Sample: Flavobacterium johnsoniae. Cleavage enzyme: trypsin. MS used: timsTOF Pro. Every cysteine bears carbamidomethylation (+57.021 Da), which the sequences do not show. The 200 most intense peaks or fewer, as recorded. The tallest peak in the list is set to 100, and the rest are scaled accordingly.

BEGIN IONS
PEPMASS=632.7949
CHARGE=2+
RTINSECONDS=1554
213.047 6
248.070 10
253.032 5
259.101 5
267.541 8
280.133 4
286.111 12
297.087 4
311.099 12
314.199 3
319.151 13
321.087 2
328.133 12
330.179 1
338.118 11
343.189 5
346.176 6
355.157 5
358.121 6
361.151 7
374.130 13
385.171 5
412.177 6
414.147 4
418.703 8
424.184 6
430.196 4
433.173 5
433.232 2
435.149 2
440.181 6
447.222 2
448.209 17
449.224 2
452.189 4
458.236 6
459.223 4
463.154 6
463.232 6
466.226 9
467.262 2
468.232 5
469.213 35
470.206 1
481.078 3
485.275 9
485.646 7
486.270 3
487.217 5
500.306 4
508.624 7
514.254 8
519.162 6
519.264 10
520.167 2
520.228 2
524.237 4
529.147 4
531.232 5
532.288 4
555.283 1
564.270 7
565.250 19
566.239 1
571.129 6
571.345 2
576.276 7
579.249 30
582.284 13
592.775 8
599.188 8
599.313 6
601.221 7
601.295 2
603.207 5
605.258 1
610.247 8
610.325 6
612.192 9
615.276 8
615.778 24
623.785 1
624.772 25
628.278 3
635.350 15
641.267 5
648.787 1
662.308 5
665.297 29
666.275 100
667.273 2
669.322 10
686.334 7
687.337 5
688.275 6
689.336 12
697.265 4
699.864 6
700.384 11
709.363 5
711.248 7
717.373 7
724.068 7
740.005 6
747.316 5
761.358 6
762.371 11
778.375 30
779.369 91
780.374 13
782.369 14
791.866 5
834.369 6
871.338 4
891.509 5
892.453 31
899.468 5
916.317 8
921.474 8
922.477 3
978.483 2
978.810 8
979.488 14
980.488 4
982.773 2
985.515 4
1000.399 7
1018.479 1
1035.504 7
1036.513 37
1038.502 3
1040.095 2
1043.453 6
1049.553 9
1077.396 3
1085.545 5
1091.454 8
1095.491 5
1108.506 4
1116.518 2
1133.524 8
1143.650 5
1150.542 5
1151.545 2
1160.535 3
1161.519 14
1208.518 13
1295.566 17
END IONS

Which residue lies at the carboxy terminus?
K = lysine.

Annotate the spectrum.
448.209 y4, 579.249 y5 +M, 666.275 y6 +S, 779.369 y7 +I, 892.453 y8 +L, 979.488 y9 +S, 1036.513 y10 +G, 1150.542 y11 +N, 286.111 b3 +NNG, 599.313 b6 +SLI, 686.334 b7 +S, 430.196 y4-H2O, 761.358 y7-H2O, 1018.479 y10-H2O, 1133.524 y11-NH3, 468.232 b5-H2O, 469.213 b5-NH3, 582.284 b6-NH3, 669.322 b7-NH3, 1043.453 b10-H2O, 623.785 precursor-H2O++, 463.154 int(SMEN(deam)), 667.273 y6 iso1, 687.337 b7 iso1, 780.374 y7 iso1, 980.488 y9 iso1, 1151.545 y11 iso1

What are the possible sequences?
* NNGSLISMEN(deam)GK	fairly confident, 95%